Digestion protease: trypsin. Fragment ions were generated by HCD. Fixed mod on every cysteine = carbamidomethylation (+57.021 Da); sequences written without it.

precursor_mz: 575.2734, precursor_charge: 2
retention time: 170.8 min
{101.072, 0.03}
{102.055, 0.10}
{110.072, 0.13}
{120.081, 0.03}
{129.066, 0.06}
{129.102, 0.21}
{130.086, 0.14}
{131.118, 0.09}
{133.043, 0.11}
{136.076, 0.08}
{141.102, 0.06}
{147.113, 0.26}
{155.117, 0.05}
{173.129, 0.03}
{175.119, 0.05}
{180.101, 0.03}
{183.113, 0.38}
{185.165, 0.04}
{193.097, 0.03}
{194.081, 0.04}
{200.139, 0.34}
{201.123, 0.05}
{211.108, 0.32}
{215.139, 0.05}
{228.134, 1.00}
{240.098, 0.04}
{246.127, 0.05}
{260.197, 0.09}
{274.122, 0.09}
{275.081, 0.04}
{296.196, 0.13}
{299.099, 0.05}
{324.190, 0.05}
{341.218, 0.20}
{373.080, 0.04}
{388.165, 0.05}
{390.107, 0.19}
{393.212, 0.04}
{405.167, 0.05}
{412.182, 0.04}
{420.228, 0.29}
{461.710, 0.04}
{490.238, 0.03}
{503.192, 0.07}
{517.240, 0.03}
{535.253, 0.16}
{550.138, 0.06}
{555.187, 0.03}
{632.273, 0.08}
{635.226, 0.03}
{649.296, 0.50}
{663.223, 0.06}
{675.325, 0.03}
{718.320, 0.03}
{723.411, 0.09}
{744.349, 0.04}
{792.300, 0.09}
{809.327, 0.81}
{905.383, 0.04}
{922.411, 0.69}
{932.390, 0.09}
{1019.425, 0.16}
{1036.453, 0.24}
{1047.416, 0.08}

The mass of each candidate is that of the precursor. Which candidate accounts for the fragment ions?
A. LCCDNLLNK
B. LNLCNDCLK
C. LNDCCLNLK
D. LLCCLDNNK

B. In terms of matched b and y ions, the counts are 4 for A, 12 for B, 8 for C and 2 for D.

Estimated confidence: 99%
Peak labels: 147.113 y1 +K; 260.197 y2 +L; 420.228 y3 +C; 535.253 y4 +D; 649.296 y5 +N; 809.327 y6 +C; 405.167 y6(2+); 922.411 y7 +L; 461.710 y7(2+); 1036.453 y8 +N; 228.134 b2 +LN; 341.218 b3 +L; 129.102 y1-H2O; 130.086 y1-NH3; 517.240 y4-H2O; 632.273 y5-NH3; 792.300 y6-NH3; 905.383 y7-NH3; 1019.425 y8-NH3; 211.108 b2-NH3; 324.190 b3-NH3; 200.139 a2; 246.127 LC-CO internal; 274.122 LC internal; 275.081 CN internal; 388.165 NLC internal; 390.107 CND internal; 503.192 LCND internal; 550.138 CNDC internal; 133.043 imm. C(cam)